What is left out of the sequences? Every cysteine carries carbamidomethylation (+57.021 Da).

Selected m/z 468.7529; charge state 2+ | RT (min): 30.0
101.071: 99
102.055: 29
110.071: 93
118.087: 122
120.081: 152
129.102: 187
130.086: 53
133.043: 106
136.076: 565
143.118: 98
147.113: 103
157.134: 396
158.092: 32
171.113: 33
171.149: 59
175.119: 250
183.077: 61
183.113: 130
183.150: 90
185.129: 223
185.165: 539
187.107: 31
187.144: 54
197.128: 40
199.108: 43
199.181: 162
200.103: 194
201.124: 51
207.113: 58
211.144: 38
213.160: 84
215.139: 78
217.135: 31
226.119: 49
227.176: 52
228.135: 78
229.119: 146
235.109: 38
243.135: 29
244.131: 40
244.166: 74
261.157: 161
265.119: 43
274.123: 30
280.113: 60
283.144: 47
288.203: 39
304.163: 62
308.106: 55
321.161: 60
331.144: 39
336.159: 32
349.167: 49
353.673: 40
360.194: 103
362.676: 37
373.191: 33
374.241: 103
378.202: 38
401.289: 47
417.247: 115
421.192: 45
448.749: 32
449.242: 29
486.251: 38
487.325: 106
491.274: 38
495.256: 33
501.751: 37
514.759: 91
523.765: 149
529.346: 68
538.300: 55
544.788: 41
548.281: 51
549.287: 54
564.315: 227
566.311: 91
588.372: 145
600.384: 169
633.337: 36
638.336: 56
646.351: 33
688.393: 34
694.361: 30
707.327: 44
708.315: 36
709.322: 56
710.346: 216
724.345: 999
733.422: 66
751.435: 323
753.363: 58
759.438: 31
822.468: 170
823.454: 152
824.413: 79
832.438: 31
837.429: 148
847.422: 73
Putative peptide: VICFIER
P(correct): 99%
Other contenders: none
PTMs: only the fixed ones
Chemical formula: C42H69N11O11S
Source protein: Protocadherin-9 (PCDH9, Q9HC56)
Position in protein: 399-405
What each peak is:
- y1, 175.119
- y2, 304.163
- y3, 417.247
- y4, 564.315
- y5, 724.345
- y5²⁺, 362.676
- y6, 837.429
- b2, 213.160
- b3, 373.191
- b5, 633.337
- y1-NH3, 158.092
- y5-H2O²⁺, 353.673
- a2, 185.165
- int. ICF, 421.192
- immonium E, 102.055
- immonium F, 120.081
- immonium C(cam), 133.043

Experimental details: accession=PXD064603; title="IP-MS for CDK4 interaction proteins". Species of origin: Homo sapiens. Sample details: strain: HEK-293T; material: cells; genotype: Flag empty vector; treatment: anti-Flag immunoprecipitation; time: 48 h after transfection; extract: Flag M2-agarose pull-down, SDS-PAGE. The sample was digested using trypsin. Instrument: Orbitrap Fusion Lumos, HCD.